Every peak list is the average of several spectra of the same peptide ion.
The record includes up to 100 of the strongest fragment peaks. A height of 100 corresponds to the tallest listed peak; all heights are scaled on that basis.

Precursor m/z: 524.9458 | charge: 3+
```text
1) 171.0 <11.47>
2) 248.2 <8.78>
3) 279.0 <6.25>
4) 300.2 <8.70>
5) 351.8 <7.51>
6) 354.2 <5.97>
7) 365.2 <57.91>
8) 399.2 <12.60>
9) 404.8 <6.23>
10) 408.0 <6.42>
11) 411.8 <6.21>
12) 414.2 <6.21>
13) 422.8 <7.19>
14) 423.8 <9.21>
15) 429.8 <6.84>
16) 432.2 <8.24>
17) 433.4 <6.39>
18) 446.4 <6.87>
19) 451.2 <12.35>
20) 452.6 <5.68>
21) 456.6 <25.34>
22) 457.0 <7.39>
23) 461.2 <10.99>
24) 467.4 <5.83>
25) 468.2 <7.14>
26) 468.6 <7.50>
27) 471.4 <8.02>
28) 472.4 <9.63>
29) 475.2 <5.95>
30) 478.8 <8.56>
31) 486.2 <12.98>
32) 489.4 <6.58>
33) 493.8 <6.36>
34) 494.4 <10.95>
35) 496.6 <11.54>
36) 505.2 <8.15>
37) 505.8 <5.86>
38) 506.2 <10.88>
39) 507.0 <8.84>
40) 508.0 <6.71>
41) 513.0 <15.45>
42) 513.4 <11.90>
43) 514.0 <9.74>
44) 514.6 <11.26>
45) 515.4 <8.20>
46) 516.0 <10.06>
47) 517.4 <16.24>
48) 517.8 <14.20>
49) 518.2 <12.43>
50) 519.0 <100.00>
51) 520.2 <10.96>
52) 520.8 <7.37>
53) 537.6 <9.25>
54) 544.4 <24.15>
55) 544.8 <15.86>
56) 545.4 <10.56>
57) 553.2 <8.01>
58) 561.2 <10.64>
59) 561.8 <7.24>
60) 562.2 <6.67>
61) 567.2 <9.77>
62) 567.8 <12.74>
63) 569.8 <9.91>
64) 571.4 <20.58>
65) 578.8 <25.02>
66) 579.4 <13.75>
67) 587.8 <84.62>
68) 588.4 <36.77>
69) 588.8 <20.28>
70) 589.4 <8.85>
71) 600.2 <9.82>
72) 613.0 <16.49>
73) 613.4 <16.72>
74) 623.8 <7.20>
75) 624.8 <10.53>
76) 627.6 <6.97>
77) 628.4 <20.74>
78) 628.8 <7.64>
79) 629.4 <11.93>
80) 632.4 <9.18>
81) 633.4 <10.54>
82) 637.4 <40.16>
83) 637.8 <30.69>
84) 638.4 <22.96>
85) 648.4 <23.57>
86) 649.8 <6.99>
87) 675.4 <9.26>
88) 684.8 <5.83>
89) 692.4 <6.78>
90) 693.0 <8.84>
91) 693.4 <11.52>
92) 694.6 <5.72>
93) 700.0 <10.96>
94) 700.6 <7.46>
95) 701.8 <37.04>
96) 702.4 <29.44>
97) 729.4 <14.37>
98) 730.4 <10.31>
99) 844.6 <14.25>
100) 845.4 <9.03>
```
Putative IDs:
#1 GLEVSTKEPSLQER | near certain, 99%
Chemical formula: C66H113N19O25
Monoisotopic mass: 1571.8155 Da
Intensity explained: 35%
Cleavages seen: 10 of 13
Marked peaks:
300.2 → b3
365.2 → y6^2
399.2 → b4
422.8 → b8^2
429.8 → y7^2
432.2 → y3
471.4 → b9^2
493.8 → y8^2
519.0 → precursor-H2O^3
544.4 → y9^2
571.4 → b11^2
587.8 → y10^2
632.4 → y5
637.4 → y11^2
700.0 → b13^2
701.8 → y12^2
729.4 → y6
844.6 → b8
845.4 → b8 isotope

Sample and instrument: The sample was prepared from Danio rerio. Fragmentation method: CID. Low-resolution MS/MS; allow 0.5 m/z on fragment masses.